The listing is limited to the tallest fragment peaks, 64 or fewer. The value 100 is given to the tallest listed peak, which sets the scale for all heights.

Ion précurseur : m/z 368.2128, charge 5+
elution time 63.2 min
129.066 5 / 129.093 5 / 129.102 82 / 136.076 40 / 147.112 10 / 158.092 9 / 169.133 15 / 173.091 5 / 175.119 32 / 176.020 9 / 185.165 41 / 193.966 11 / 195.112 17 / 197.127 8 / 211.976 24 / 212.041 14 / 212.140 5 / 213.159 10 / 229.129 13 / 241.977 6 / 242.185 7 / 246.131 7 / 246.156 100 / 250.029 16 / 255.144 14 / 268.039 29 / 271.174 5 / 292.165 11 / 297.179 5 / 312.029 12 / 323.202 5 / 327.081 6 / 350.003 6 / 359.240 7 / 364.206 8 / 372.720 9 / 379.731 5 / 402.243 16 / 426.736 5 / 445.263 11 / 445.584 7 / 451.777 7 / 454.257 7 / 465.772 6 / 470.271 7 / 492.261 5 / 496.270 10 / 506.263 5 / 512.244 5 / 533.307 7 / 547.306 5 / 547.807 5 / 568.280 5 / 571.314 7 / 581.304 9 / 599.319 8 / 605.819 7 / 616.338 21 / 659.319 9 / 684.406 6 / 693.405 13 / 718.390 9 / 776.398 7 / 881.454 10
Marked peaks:
y_1 175.119
y_2 246.156
y_3 359.240
y_5 616.338
y_6++ 372.720
y_7++ 454.257
b_2 213.159
b_8++ 465.772
b_9++ 547.306
y_1-NH3 158.092
y_2-NH3 229.129
y_4-NH3 470.271
y_5-NH3 599.319
y_6-NH3++ 364.206
a_2 185.165
Y immonium 136.076
b_9++ 13C 547.807
Best hit: VLKKQDAFYKEQLAR, confident, 99%
Modifications: none
Formula: C84H137N23O23
Backbone bonds with an ion: 7 of 14
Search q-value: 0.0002
Taxon: Homo sapiens
Observed mass: 1836.028 Da

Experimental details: Species listed for the study: Homo sapiens and Mus musculus. Cleavage enzyme: trypsin. The measurements were made on Q Exactive.